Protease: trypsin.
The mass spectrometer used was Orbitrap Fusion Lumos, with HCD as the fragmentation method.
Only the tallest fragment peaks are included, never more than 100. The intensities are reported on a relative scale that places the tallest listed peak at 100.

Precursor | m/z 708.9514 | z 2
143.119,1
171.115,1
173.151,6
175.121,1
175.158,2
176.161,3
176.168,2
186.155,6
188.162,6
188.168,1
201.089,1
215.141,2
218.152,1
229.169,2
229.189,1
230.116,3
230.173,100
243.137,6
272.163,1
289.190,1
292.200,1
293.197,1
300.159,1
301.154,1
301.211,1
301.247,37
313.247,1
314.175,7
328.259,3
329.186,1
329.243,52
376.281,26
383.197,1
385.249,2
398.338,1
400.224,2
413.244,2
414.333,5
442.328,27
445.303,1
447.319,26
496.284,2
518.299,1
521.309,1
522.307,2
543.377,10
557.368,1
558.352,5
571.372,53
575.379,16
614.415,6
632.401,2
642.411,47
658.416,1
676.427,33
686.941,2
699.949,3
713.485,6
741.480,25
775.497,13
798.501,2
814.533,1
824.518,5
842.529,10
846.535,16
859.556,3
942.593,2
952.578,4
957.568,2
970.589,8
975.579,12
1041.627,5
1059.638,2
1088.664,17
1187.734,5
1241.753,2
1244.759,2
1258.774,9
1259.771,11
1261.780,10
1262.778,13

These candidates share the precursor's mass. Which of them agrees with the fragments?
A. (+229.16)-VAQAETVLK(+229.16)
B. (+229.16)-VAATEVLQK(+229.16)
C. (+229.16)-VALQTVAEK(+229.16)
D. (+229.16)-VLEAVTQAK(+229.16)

Answer: D

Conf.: 99%
Marked peaks: [(143.119, "int. AV-CO"), (171.115, "int. AV"), (201.089, "int. EA"), (215.141, "int. LE-CO"), (230.116, "int. TQ"), (230.173, "whole tag"), (243.137, "int. LE"), (272.163, "int. AVT"), (300.159, "int. EAV"), (301.154, "int. TQA"), (301.247, "a1"), (314.175, "int. LEA"), (329.186, "int. VTQ"), (329.243, "b1"), (376.281, "y1"), (400.224, "int. AVTQ"), (413.244, "int. LEAV"), (414.333, "a2"), (442.328, "b2"), (447.319, "y2"), (543.377, "a3"), (557.368, "y3-H2O"), (558.352, "y3-NH3"), (571.372, "b3"), (575.379, "y3"), (614.415, "a4"), (642.411, "b4"), (658.416, "y4-H2O"), (676.427, "y4"), (699.949, "parent-H2O 2+"), (713.485, "a5"), (741.480, "b5"), (775.497, "y5"), (814.533, "a6"), (824.518, "b6-H2O"), (842.529, "b6"), (846.535, "y6"), (942.593, "a7"), (952.578, "b7-H2O"), (957.568, "y7-H2O"), (970.589, "b7"), (975.579, "y7"), (1041.627, "b8"), (1088.664, "y8")]